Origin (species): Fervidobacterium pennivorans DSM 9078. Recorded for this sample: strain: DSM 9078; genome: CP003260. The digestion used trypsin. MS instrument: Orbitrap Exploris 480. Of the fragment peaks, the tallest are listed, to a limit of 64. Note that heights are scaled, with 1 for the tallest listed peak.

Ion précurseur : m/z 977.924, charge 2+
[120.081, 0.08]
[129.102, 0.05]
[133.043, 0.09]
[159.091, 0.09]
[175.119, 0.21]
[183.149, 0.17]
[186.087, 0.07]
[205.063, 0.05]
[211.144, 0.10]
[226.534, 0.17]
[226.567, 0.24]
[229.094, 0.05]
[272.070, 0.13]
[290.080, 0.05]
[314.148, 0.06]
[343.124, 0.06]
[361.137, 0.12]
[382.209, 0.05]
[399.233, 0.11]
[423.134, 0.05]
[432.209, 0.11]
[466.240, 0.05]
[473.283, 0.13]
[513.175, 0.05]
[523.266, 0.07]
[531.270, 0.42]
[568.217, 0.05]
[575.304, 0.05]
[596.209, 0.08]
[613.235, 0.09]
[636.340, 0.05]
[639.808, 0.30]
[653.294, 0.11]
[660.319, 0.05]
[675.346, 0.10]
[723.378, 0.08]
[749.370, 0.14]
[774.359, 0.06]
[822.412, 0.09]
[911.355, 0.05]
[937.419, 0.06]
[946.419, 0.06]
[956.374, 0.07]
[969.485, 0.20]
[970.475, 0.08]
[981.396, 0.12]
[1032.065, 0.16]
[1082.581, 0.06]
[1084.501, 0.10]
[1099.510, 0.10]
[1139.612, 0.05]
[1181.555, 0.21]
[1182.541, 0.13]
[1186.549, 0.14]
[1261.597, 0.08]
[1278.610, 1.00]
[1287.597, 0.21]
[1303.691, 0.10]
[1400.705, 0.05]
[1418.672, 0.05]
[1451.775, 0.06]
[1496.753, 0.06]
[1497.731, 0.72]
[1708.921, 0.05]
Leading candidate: WDGNGM[Oxidation]PPDFFSDINAR (confident, 99%)
Modified residues: oxidation on M6
Formula: C86H119N23O28S
Cleavages seen: 8 of 16
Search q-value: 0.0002
From protein: ABC-type dipeptide transport system, periplasmic component (Ferpe_2007, H9UEW1)
Organism: Fervidobacterium pennivorans
Measured neutral mass: 1953.833 Da
Ion assignments:
  120.08 immonium F
  159.09 immonium W
  175.12 y1
  229.09 int. GNG
  473.28 y4
  513.18 b5-NH3
  613.24 b6-CH4SO
  639.81 y11++
  675.35 y6
  822.41 y7
  969.49 y8
  1084.50 y9
  1181.56 y10
  1261.60 y11-NH3
  1278.61 y11
  1418.67 y13-CH4SO
Probable co-eluting peptide: AGGAGLGGILTPTGVGTVVENGKHVIEIEGK/3 at m/z 977.54, with b3 186.09, b5 314.15, y5 575.30, y13 1451.78, y16 1708.92